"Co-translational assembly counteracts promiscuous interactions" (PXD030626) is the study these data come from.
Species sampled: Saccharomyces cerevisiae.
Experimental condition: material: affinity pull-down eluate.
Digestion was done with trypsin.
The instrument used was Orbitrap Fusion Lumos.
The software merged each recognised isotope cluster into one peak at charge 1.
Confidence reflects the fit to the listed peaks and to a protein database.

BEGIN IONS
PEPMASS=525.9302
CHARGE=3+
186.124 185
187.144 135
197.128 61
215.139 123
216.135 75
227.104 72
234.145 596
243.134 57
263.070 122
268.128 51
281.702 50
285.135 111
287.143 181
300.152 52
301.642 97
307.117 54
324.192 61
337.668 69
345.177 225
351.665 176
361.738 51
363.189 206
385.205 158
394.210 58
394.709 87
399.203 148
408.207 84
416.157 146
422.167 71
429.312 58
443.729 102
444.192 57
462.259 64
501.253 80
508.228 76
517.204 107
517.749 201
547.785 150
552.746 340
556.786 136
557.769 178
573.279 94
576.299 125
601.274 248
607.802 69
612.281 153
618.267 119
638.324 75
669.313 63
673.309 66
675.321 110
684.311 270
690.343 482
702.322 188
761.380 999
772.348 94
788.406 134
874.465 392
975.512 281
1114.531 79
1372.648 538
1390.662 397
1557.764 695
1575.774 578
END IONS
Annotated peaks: 234.145 is y2 +SK, 363.189 is y3 +E, 462.259 is y4 +V, 576.299 is y5 +N, 690.343 is y6 +N, 761.380 is y7 +A, 874.465 is y8 +L, 975.512 is y9 +T, 556.786 is y10²⁺ +H, 638.324 is y11²⁺ +Y, 1390.662 is y12 +D, 186.124 is b2 +GK, 601.274 is b5 +DYH, 702.322 is b6 +T, 351.665 is b6²⁺, 408.207 is b7²⁺ +L, 443.729 is b8²⁺ +A, 1114.531 is b10 +NN, 557.769 is b10²⁺, 216.135 is y2-H2O, 345.177 is y3-H2O, 547.785 is y10-H2O²⁺, 1372.648 is y12-H2O, 684.311 is b6-H2O, 399.203 is b7-H2O²⁺, 573.279 is a5, 1575.774 is precursor, 187.144 is int. TL-CO, 197.128 is int. TL-H2O, 215.139 is int. TL, 416.157 is int. DYH, 517.204 is int. DYHT
First choice: GKDYHTLANNVESK
Match confidence: firm
Elemental formula: C67H106N20O24
Precursor error: -0.1 ppm
Share of listed intensity explained: 67%
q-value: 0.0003
Protein match: Small ribosomal subunit protein uS13A (RPS18A, P0CX55)
Position in protein: 95-108
Taxon: Saccharomyces cerevisiae
Neutral mass: 1574.769 Da
Residues the ladder does not order: G1-K2, S13-K14